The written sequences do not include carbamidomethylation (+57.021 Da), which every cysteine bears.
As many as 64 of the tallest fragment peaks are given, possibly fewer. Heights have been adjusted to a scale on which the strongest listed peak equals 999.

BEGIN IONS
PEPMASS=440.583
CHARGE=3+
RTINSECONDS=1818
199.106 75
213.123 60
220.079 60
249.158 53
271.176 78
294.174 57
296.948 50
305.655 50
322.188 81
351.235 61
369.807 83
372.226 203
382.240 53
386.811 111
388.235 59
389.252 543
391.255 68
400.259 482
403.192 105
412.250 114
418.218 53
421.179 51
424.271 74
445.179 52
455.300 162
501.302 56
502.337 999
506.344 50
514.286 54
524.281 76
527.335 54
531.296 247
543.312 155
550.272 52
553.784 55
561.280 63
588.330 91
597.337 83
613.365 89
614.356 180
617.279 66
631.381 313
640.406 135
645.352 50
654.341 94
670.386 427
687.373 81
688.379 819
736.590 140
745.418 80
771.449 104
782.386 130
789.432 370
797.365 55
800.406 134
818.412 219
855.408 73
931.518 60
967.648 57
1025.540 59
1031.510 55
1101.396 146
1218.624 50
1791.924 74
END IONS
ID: KSLAMTGEITLR
Posterior probability: 90%
Mods: none
Formula: C56H102N16O18S
Calculated mass: 1318.7279 Da
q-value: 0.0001
From protein: Lon protease (lon, A5FG89)
Species: Flavobacterium johnsoniae
Neutral mass: 1318.727 Da
Stretches of unproven order: K1-A4, T6-G7, T10-R12
Matched peaks: 199.106 [b2-NH3], 271.176 [y2-NH3], 372.226 [y3-NH3], 389.252 [y3], 400.259 [b4], 502.337 [y4], 531.296 [b5], 613.365 [y5-H2O], 614.356 [y5-NH3], 631.381 [y5], 670.386 [y6-H2O], 800.406 [b8-H2O], 818.412 [b8]

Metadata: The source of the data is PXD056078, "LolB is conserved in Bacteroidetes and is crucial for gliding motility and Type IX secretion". The sample under study is from Flavobacterium johnsoniae. Outer membrane fractions of Flavobacterium johnsoniae wild type and lolA1 or lolB1 deletion strains grown in rich CYE medium were compared by label-free proteomics. The aim was to see which outer membrane proteins and lipoproteins, especially gliding and Type IX secretion components, depend on LolA1 and LolB1. Digestion enzyme: trypsin. Measured on timsTOF Pro.